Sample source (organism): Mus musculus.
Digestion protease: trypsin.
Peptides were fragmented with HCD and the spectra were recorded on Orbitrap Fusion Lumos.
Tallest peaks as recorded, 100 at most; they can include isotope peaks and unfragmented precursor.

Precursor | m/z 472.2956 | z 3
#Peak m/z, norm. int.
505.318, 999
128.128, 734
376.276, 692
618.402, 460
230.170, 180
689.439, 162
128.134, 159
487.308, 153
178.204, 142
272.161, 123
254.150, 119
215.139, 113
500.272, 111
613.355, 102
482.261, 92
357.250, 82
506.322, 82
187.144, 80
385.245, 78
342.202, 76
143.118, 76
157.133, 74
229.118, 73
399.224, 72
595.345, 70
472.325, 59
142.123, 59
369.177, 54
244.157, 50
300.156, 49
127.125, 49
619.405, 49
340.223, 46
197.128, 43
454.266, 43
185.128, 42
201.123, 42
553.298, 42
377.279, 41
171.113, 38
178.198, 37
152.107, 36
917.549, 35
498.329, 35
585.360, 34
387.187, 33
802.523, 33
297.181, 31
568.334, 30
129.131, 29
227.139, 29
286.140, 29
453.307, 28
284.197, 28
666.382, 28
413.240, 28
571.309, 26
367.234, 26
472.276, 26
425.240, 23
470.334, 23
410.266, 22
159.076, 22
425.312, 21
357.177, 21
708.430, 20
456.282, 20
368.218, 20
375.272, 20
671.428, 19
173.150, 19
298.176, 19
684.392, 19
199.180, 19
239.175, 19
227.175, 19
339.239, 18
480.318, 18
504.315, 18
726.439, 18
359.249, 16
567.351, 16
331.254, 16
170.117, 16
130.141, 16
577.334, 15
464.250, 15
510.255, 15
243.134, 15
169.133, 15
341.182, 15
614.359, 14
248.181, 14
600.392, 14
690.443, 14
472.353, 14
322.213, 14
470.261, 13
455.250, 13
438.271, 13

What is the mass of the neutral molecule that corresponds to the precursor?
1413.865 Da, i.e. (m/z − 1.00728) × 3.

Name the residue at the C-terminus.
Lysine (K).

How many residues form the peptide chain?
Residue count: 11.

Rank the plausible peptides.
LTGLLDLALEK[+229.1629] (almost certain, 99%)

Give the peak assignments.
| m/z | ion |
|---|---|
| 127.125 | reporter |
| 128.128 | reporter |
| 128.134 | reporter |
| 129.131 | reporter |
| 130.141 | reporter |
| 143.118 | internal-GL-28 |
| 157.133 | internal-LA-28 |
| 159.076 | internal-TG |
| 171.113 | internal-GL |
| 185.128 | internal-LA |
| 187.144 | a(2) |
| 197.128 | b(2)-18 |
| 199.180 | internal-LL-28 |
| 201.123 | internal-LD-28 |
| 215.139 | b(2) |
| 227.175 | internal-LL |
| 229.118 | internal-LD |
| 230.170 | whole tag |
| 243.134 | internal-LE |
| 244.157 | y(2)-18(2+) |
| 254.150 | b(3)-18 |
| 272.161 | b(3) |
| 284.197 | internal-GLL |
| 300.156 | internal-DLA |
| 342.202 | internal-LLD |
| 357.250 | a(4) |
| 359.249 | y(1)-17 |
| 367.234 | b(4)-18 |
| 376.276 | y(1) |
| 377.279 | y(1) 13C |
| 385.245 | b(4) |
| 399.224 | internal-GLLD |
| 413.240 | internal-LDLA |
| 470.334 | a(5) |
| 480.318 | b(5)-18 |
| 487.308 | y(2)-18 |
| 498.329 | b(5) |
| 505.318 | y(2) |
| 506.322 | y(2) 13C |
| 585.360 | a(6) |
| 595.345 | b(6)-18 |
| 600.392 | y(3)-18 |
| 613.355 | b(6) |
| 614.359 | b(6) 13C |
| 618.402 | y(3) |
| 619.405 | y(3) 13C |
| 671.428 | y(4)-18 |
| 689.439 | y(4) |
| 690.443 | y(4) 13C |
| 708.430 | b(7)-18 |
| 726.439 | b(7) |
| 802.523 | y(5) |
| 917.549 | y(6) |

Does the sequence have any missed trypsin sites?
Zero.

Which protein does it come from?
Pancreatic alpha-amylase 2a5 (Amy2a5, P00688), residues 174 to 184 (shared; other genes: 2).

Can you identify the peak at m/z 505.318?
The ion observed at m/z 505.318 is y(2). It represents the last 2 residues (EK), charge 1+.